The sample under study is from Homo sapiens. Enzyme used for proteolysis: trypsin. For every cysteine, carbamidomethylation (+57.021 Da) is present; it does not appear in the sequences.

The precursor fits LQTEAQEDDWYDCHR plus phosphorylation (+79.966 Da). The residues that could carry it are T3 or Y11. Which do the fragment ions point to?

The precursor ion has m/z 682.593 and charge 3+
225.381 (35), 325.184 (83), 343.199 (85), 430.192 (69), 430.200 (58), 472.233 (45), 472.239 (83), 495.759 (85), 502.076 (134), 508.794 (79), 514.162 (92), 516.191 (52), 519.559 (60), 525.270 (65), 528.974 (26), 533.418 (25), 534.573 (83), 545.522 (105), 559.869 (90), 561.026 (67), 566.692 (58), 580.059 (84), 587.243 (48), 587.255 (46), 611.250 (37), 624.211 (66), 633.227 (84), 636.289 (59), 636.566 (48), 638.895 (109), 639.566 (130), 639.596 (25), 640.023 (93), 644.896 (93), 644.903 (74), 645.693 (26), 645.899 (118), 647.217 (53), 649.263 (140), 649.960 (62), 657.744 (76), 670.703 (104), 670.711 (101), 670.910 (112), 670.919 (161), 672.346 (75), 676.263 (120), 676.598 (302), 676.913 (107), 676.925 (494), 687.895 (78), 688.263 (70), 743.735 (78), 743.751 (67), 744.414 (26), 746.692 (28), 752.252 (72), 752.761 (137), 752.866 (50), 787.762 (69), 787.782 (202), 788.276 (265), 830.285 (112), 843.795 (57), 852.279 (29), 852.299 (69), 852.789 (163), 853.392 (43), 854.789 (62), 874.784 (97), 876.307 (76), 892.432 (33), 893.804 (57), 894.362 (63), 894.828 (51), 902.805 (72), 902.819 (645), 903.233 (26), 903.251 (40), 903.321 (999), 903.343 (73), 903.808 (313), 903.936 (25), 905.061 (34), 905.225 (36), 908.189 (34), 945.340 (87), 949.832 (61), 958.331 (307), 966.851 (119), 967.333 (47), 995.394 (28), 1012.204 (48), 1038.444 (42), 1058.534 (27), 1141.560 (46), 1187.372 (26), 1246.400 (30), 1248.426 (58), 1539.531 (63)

With the modification on Y11 there is a fit to b3 at 343.199, b4 at 472.239 and y11++ at 787.782; with it on T3 there is not. site: Y11 | peptide: LQTEAQEDDWY[Phospho]DCHR.

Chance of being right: 99%
Peak annotations: b3-H2O = 325.184 | b3 = 343.199 | int. QTEA = 430.192 | b4 = 472.239 | b5-H2O = 525.270 | y4 = 587.243 | y14+++ = 644.903 | precursor-H2O+++ = 676.598 | precursor-NH3+++ = 676.925 | y10-NH3++ = 743.735 | y10++ = 752.252 | y11++ = 787.782 | y11++ isotope = 788.276 | y12-NH3++ = 843.795 | y12++ = 852.299 | y13-H2O++ = 893.804 | y13++ = 902.819 | y13++ isotope = 903.321 | y14-NH3++ = 958.331 | y14++ = 966.851 | y8 = 1246.400